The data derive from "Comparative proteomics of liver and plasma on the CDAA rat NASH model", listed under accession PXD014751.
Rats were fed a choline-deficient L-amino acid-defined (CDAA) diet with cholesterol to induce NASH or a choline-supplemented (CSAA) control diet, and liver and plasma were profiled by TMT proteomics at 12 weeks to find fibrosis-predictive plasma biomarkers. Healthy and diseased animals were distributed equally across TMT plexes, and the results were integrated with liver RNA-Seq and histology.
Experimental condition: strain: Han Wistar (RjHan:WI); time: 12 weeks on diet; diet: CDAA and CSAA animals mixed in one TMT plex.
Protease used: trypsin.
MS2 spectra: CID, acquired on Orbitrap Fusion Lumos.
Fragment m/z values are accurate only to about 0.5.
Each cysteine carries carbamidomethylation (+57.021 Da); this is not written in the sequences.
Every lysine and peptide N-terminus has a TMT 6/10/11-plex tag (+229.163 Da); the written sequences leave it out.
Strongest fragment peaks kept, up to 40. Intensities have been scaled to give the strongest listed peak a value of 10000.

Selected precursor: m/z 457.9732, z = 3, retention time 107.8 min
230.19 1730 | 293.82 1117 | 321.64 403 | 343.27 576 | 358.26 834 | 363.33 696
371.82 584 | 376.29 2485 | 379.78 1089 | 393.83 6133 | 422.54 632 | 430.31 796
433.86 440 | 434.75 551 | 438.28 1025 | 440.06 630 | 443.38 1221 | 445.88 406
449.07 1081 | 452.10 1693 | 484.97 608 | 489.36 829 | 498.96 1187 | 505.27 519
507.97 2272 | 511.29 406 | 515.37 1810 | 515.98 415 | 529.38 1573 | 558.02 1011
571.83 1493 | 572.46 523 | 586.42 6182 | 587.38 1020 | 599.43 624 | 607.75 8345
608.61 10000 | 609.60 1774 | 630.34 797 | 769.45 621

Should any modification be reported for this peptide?
No, nothing to report.

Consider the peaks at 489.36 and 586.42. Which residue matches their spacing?
The spacing comes out at 97.06. That corresponds to proline (P), residue mass 97.05.

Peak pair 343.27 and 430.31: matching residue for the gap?
Observed 87.04, residue mass 87.03, matched to serine (S).

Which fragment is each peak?
y1 +K = 376.29, y2 +L = 489.36, y3 +P = 586.42, y3^2+ = 293.82, y4^2+ +R = 371.82, y5^2+ +T = 422.54, y7^2+ +SV = 515.37, b1 +I = 343.27, b2 +S = 430.31, b3 +V = 529.38, b4 +T = 630.34, b5^2+ +R = 393.83, b7^2+ +PL = 498.96, y1-18 = 358.26, b3-18 = 511.29, b5-17 = 769.45, p-18^3+ = 452.10, y3 M+1 = 587.38

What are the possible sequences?
ISVTRPLK 99%

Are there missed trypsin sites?
It has none.

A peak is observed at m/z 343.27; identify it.
The identity of the m/z 343.27 peak is b1: the first residue (I), charge 1+.

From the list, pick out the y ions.
y1, y2, y3, y4, y5 and y7.

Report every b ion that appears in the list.
b1, b2, b3, b4, b5 and b7.